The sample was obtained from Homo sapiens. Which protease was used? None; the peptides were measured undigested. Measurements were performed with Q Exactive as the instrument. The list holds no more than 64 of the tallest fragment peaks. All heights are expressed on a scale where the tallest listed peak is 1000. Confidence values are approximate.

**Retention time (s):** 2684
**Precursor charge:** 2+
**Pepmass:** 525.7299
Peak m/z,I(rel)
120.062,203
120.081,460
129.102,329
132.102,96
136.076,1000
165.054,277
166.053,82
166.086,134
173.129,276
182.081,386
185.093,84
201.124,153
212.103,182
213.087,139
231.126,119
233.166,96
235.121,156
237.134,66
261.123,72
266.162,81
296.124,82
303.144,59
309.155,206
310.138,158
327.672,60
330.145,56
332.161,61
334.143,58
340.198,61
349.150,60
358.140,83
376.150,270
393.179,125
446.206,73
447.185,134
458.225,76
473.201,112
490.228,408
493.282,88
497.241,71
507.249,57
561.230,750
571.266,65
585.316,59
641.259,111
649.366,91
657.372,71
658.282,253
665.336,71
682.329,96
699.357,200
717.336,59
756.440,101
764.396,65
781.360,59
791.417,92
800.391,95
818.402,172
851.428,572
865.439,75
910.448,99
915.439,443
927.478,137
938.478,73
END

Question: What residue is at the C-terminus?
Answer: Y, tyrosine.

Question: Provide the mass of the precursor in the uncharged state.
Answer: 1049.445 Da [(m/z − 1.00728) × 2].

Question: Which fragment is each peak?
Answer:
Y immonium 136.076
y1 182.081
a2 185.093
b2 213.087
y2 296.124
int(NPP) 309.155
int(PYA) 332.161
int(YAN) 349.150
b3-H2O 358.140
b3 376.150
y3 393.179
int(PYAN) 446.206
b4 447.185
y4-NH3 473.201
y4 490.228
b5 561.230
b6-NH3 641.259
b6 658.282

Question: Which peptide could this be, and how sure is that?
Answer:
  DPYANPPNY [99%]

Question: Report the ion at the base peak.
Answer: Ion: Y immonium. m/z: 136.076. Corresponds to the immonium ion of tyrosine.

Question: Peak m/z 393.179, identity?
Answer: The ion observed at m/z 393.179 is y3. It represents the last 3 residues (PNY), charge 1+.

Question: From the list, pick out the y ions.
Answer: y1, y2, y3 and y4.